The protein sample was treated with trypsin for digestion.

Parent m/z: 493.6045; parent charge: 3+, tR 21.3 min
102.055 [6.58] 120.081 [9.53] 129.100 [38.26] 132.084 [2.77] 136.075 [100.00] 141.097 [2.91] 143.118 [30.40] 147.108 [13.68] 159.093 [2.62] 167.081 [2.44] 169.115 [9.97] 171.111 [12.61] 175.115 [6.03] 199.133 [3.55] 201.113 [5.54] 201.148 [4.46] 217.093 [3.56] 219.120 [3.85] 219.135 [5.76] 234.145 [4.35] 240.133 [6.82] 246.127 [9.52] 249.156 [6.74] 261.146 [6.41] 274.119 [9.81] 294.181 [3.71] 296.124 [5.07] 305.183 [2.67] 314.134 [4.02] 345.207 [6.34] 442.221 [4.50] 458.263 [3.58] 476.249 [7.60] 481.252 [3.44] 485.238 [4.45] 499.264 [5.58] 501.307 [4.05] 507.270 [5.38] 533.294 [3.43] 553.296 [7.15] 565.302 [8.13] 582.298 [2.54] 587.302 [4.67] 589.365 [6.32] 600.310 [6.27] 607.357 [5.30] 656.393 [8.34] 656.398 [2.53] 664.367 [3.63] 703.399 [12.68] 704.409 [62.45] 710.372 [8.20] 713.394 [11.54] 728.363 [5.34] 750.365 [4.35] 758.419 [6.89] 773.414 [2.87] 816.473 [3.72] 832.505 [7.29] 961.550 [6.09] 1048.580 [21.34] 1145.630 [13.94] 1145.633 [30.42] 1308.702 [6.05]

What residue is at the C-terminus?
R, that is, arginine.

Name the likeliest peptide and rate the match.
#1 GIYPSEKPYVLGR	0.99

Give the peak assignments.
imm. E = 102.055; imm. Y = 136.075; a2 = 143.118; b2 = 171.111; internal PSE-H2O = 296.124; internal PSE = 314.134; y5 = 607.357; y6 = 704.409; y7 = 832.505; y8 = 961.550; y9 = 1048.580; y10 = 1145.630; y11 = 1308.702

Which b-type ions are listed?
b2.

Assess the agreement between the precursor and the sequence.
Theoretical m/z 493.6049; mass error -0.8 ppm.

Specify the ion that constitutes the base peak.
The signal at m/z 136.075 corresponds to imm. Y, namely the immonium ion of tyrosine.